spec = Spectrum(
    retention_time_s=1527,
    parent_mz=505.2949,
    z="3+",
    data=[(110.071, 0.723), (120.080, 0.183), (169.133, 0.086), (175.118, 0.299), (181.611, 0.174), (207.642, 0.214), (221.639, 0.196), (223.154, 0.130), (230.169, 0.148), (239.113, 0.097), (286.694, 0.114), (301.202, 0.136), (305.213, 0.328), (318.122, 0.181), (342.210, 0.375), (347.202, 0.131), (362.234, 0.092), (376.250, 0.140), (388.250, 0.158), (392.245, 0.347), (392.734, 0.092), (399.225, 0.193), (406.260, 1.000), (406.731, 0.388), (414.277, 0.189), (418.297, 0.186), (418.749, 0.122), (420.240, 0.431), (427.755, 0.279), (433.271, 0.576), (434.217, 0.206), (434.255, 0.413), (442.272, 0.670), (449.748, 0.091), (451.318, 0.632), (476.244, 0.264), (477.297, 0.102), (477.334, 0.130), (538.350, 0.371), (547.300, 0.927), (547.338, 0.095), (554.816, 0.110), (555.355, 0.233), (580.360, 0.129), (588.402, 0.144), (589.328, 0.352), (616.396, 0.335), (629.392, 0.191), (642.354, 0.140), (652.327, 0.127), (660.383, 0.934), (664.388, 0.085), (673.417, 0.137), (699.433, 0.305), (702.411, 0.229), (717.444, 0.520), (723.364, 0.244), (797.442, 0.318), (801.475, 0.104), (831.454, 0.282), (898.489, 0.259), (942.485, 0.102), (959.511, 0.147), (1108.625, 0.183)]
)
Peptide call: [TMTpro]-HLQELLETAR [90%]
Theoretical neutral mass: 1512.8585 Da | Mass error: +2.9 ppm | Intensity explained: 28% | Backbone bonds with an ion: 8 of 9 | From protein: Maestro heat-like repeat-containing protein family member 1 (MROH1, Q8NDA8) | Observed mass: 1512.863 Da
Ions assigned:
- imm(H), 110.071
- y1, 175.118
- b1++, 221.639
- tag ion, 305.213
- b3++, 342.210
- y3, 347.202
- b4++, 406.731
- a1, 414.277
- b1, 442.272
- y4, 476.244
- b2, 555.355
- y5, 589.328
- y6, 702.411
- y7, 831.454
- y8-NH3, 942.485
- y8, 959.511
Probable co-eluting peptide: [TMTpro]-TPITHILVC[Carbamidomethyl]R, 3+, precursor 505.30. Ions: y3 434.217, y4 547.300, b3 616.396, y5 660.383, b4 717.444, y6 797.442, y7 898.489, y9 1108.625

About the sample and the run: The sample was prepared from Homo sapiens. The sample: material: Merkel cell carcinoma cells. The peptides come from proteins digested with trypsin. Tandem mass spectra were obtained on Orbitrap Eclipse by means of HCD fragmentation.